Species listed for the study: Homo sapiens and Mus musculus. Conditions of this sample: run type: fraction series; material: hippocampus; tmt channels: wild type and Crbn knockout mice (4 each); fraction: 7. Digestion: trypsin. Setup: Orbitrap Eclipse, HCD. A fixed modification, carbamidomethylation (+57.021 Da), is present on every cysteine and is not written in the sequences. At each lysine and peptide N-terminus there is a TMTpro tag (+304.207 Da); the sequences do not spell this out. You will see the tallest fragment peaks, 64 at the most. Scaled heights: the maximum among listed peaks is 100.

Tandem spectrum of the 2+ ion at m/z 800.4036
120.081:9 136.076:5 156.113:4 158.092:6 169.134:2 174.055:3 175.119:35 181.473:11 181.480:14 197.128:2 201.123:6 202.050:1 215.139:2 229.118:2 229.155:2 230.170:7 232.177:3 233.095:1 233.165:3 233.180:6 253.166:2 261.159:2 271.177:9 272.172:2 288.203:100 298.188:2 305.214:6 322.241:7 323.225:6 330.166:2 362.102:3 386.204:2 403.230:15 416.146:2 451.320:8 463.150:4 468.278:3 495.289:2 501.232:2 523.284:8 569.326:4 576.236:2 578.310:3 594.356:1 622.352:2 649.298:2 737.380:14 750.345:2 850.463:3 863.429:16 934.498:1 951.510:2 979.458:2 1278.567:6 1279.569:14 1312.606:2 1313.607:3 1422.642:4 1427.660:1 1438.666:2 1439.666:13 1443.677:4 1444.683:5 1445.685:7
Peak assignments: 158.092 is y1-NH3, 175.119 is y1, 197.128 is internal LT-H2O, 201.123 is internal DL-CO, 215.139 is internal LT, 229.118 is internal DL, 233.095 is internal TM, 271.177 is y2-NH3, 288.203 is y2, 305.214 is whole tag, 330.166 is internal DLT, 362.102 is internal MDD, 386.204 is y3-NH3, 403.230 is y3, 463.150 is internal TMDD, 495.289 is a1, 501.232 is y4-NH3, 523.284 is b1, 594.356 is a2, 622.352 is b2, 649.298 is y5, 737.380 is b3, 750.345 is y6, 850.463 is b4, 863.429 is y7, 951.510 is b5, 1312.606 is b8
Rank 1: W(diox)VDLTMDDIR (confidence 90%)
PTMs: dioxidation on W1
Cleavages seen: 8 of 9
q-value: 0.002